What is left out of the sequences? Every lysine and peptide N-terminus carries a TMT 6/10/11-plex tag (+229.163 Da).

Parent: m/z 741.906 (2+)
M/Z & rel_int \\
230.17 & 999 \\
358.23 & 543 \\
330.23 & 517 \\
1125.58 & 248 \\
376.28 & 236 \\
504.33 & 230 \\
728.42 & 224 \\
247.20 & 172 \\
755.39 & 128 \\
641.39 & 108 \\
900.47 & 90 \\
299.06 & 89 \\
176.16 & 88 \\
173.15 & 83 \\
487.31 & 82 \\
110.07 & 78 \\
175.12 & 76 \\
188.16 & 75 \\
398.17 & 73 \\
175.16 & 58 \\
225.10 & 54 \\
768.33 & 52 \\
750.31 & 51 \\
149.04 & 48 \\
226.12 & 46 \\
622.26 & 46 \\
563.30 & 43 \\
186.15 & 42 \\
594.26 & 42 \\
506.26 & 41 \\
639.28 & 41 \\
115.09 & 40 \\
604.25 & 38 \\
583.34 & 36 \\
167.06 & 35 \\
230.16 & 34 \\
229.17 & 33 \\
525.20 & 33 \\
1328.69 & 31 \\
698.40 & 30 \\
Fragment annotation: 376.28 [y1 +K], 504.33 [y2 +Q], 641.39 [y3 +H], 728.42 [y4 +S], 900.47 [y6 +GD], 1125.58 [y8 +PQ], 563.30 [y8^2+], 358.23 [b1 +Q], 583.34 [b3 +PQ], 755.39 [b5 +GD], 487.31 [y2-NH3], 506.26 [y7-NH3^2+], 330.23 [a1], 225.10 [int SH], 226.12 [int PQ], 398.17 [int PQGD], 622.26 [int PQGDSH], 110.07 [imm. H], 230.17 [cleaved tag]
Best candidate: QPQGDSHQK
Reliability: 0.99
Modifications: only the fixed ones
Chemical formula: C57[13C]8H105N17[15N]2O20
Calculated monoisotopic mass: 1481.7992 Da
Backbone bonds with an ion: 6 of 8
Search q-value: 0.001
Residues whose order the peaks leave open: P2-Q3, G4-D5

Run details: Taxonomy: Lathyrus oleraceus subsp. oleraceus. Conditions of this sample: material: seed protein isolate. Digestion enzyme: trypsin. For these measurements the instrument was Q Exactive and fragmentation was done by HCD.